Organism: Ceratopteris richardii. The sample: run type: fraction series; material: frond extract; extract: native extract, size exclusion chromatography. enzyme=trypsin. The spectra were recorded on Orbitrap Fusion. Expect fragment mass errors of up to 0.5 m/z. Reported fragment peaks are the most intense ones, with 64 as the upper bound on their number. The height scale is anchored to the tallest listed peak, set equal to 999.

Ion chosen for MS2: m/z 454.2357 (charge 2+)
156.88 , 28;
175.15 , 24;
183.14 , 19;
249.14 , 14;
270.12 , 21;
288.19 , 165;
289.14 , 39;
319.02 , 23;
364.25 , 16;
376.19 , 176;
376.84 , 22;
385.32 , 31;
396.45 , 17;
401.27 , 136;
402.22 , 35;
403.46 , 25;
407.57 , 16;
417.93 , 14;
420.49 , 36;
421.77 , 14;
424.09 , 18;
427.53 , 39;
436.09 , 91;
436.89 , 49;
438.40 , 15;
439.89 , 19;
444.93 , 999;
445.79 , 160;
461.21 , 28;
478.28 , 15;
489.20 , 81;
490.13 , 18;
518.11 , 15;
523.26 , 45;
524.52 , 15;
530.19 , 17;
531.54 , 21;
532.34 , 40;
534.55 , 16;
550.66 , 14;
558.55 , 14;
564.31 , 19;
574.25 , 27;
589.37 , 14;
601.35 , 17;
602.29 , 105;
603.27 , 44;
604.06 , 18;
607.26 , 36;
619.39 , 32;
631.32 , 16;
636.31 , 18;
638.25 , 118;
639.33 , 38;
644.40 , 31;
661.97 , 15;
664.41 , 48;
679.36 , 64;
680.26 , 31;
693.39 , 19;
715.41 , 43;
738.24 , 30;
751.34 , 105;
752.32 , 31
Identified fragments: 175.15: y1 | 270.12: b3 | 376.19: y4 | 385.32: b4 | 444.93: parent-H2O^2+ | 523.26: y5 | 532.34: b5 | 638.25: y6 | 639.33: y6 13C | 715.41: b8-H2O | 751.34: y7 | 752.32: y7 13C
ID: GVIDFGSGR (confident)
Modified residues: none
Monoisotopic mass: 906.4559 Da
Cleavages seen: 5 of 8
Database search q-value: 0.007
Order not shown by the fragments: G1-V2, G6-G8